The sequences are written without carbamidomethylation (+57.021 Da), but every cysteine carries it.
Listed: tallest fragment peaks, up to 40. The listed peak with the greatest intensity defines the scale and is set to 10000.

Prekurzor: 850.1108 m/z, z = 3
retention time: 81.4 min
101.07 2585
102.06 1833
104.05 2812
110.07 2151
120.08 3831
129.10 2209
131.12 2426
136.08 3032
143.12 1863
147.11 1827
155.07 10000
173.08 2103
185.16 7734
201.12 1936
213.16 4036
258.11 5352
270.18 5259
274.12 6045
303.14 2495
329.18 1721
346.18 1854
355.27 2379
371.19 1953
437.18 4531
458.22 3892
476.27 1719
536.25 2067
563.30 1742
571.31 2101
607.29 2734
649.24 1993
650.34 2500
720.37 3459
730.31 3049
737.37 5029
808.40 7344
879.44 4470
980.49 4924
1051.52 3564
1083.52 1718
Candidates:
1. LVGILDILDEENRLPQPSDQHF (60%)
2. another sequence or form (40%)
Precursor neutral mass: 2547.311 Da
Fragment annotation:
y2 303.14
y6 730.31
y18++ 1083.52
b2 213.16
b3 270.18
a2 185.16
imm. Q 101.07
imm. E 102.06
imm. H 110.07
imm. F 120.08

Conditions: The origin of the sample is Homo sapiens. The study asks how oncogenic NRAS Q61 mutants are stabilised in melanoma and identifies CK1δ and the deubiquitinase USP46 as regulators. Tandem affinity purification coupled to mass spectrometry was used to find interactors of FLAG-S-tagged NRAS Q61R and USP46, compared with an empty vector control, in melanoma cells. The sample: material: cells; treatment: bait: FLAG-S-USP46; extract: tandem affinity purification (anti-FLAG then S-protein). Proteins were subjected to digestion with trypsin. Instrument = Q Exactive; fragmentation = HCD.